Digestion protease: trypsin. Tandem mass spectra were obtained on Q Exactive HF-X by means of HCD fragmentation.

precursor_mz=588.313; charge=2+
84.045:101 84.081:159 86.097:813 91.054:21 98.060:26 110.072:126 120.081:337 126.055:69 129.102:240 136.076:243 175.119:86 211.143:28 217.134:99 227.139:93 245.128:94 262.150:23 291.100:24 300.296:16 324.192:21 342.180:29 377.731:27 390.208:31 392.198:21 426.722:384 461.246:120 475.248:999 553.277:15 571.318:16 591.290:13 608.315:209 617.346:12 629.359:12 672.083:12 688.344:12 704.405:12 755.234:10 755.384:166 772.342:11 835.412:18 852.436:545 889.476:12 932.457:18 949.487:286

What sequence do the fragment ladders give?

The uncharged mass of the precursor at m/z 588.313 (2+) is 1174.611 Da.

y ladder (C-terminus first), start = water + proton (19.018):
y1 175.119: +156.101 = R
y2 262.150: +87.031 = S
y3 390.208: +128.058 = Q
y4 461.246: +71.038 = A
y5 608.315: +147.069 = F
y6 755.384: +147.069 = F
y7 852.436: +97.052 = P
y8 949.487: +97.051 = P
What is left from the last y ion to MH+: 226.13 = a gap, not read here

b series read N-terminus first; origin at a proton (1.007):
b? 227.139: +226.132 = a gap, not read here
b? 324.192: +97.053 = P

Reading, N- to C-terminus: <226.132>PPFFAQSR (unresolved stretches are given as masses).

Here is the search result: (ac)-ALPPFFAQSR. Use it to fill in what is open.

(ac)-AL weighs 226.132, for the gap of 226.132.
Calculated mass 1174.613 Da; observed 1174.611 Da.

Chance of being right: 0.99
Fragment annotation: 84.045 imm. Q-NH3, 86.097 imm. L/I, 120.081 imm. F, 175.119 y1, 211.143 LP internal, 217.134 PF-CO internal, 227.139 b2, 245.128 PF internal, 262.150 y2, 324.192 b3, 342.180 PPF internal, 390.208 y3, 392.198 PFF internal, 426.722 y7++, 461.246 y4, 475.248 y8++, 591.290 y5-NH3, 608.315 y5, 688.344 PPFFAQ internal, 755.384 y6, 835.412 y7-NH3, 852.436 y7, 932.457 y8-NH3, 949.487 y8